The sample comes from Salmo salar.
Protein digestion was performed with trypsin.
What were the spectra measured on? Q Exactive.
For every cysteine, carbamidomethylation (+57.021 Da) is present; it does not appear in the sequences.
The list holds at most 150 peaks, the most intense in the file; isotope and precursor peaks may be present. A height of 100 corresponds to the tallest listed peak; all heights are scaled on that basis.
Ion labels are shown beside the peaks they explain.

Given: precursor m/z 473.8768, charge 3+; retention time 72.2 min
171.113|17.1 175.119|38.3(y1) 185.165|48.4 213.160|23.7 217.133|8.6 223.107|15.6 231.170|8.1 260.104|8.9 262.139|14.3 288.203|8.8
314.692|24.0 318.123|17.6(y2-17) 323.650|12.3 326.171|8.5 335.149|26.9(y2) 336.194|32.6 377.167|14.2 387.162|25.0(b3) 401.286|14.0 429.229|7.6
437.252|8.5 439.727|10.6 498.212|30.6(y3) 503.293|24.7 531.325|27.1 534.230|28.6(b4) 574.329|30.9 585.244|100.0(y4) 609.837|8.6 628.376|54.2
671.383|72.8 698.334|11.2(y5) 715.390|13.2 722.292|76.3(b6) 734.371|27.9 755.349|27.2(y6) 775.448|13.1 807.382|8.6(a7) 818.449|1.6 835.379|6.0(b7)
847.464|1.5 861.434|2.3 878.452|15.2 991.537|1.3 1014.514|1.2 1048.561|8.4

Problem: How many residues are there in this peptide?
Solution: 11 residues long.

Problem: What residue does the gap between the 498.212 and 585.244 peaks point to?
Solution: Here the gap is 87.032, a match for serine (S) with its residue mass of 87.032.

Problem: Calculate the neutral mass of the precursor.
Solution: Multiplying (m/z − 1.00728) by 3 gives a neutral mass of 1418.609 Da.

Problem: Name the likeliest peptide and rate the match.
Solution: N(+0.98)RDFMGLSYCR (98%)